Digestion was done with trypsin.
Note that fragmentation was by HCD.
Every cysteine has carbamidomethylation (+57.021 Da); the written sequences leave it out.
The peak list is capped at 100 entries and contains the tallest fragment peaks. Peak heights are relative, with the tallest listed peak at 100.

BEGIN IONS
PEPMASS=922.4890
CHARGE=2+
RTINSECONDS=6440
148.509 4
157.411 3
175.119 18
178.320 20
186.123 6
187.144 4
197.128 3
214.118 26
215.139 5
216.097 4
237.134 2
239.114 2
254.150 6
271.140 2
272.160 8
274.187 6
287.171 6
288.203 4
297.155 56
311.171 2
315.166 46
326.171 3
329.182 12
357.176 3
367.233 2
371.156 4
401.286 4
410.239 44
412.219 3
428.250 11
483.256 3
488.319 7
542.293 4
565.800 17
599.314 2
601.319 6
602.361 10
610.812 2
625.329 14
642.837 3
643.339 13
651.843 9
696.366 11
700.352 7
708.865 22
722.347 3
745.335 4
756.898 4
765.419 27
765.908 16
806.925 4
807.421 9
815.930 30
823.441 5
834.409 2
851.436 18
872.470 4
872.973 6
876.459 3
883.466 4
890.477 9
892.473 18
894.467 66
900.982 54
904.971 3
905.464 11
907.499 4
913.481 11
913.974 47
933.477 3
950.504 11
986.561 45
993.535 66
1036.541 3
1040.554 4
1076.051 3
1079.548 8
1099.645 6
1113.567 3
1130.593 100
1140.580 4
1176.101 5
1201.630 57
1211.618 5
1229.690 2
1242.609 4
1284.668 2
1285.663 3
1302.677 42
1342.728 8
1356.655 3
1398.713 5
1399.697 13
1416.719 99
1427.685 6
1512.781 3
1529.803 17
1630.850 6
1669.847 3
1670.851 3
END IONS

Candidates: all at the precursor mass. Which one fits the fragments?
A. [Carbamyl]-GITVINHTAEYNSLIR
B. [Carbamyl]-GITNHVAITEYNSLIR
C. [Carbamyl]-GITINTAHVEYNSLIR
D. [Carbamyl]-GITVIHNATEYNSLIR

C.

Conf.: 85%
Assignments: 1130.593 y9, 1416.719 y12, 993.535 y8, 894.467 y7, 1201.630 y10, 297.155 b3-H2O, 913.974 p-NH3^2, 315.166 b3, 410.239 b4-H2O, 1302.677 y11, 815.930 y14^2, 765.419 y6, 214.118 b2, 708.865 y12^2, 851.436 b8, 175.119 y1, 1529.803 y13, 565.800 y9^2, 625.329 b6-H2O, 1399.697 y12-NH3, 643.339 b6, 329.182 int. TIN, 950.504 b9, 696.366 b7-H2O, 428.250 b4, 913.481 p-H2O^2, 602.361 y5, 651.843 y11^2, 807.421 y14-NH3^2, 1079.548 b10, 488.319 y4, 700.352 y12-NH3^2, 1630.850 y14, 872.973 y15^2 13C, 601.319 y10^2, 287.171 a3, 186.123 a2, 215.139 int. IT, 1398.713 y12-H2O, 823.441 a8, 806.925 y14-H2O^2, 288.203 y2, 216.097 int. NT, 542.293 b5, 756.898 y13-NH3^2, 187.144 int. IT-CO, 872.470 y15^2, 1242.609 b11, 401.286 y3, 1285.663 y11-NH3, 1113.567 y9-NH3, 933.477 b9-NH3, 1356.655 b12, 1670.851 b15 13C, 876.459 y7-H2O, 722.347 b13^2, 1512.781 y13-NH3, 642.837 y11-H2O^2, 197.128 int. IT-H2O, 1669.847 b15, 311.171 int. TIN-H2O, 834.409 b8-NH3, 237.134 int. HV, 1284.668 y11-H2O